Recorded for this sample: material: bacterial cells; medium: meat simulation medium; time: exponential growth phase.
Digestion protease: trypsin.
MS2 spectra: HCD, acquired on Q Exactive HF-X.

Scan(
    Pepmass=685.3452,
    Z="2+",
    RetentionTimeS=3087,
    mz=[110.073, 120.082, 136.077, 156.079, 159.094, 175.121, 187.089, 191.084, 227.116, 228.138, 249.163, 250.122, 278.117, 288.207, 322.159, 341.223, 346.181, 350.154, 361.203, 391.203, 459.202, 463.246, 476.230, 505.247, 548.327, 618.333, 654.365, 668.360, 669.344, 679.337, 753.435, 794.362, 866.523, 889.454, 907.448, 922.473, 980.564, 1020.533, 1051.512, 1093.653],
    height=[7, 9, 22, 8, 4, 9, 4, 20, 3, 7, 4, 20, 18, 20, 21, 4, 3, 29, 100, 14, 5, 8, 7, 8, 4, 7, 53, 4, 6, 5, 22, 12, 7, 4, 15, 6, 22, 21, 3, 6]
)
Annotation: 679.337 y6 | 794.362 y7 | 907.448 y8 | 1020.533 y9 | 350.154 b2 | 322.159 a2 | 136.077 imm Y | 159.094 imm W
Proposed sequence: YWLIDTDTTNK (prob. 0.99)
Modifications: none; Chemical formula: C62H92N14O21; Monoisotopic mass: 1368.6561 Da; Share of listed intensity explained: 24%; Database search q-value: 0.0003; Precursor neutral mass: 1368.676 Da; Residues whose order the peaks leave open: Y1-W2, T6-K11
Apparently also in the isolation window: NYINIVPPGDIR (2+), giving 175.121 y1 | 278.117 b2 | 288.207 y2 | 391.203 b3 | 505.247 b4 | 618.333 b5 | 654.365 y6 | 753.435 y7 | 866.523 y8 | 980.564 y9 | 1093.653 y10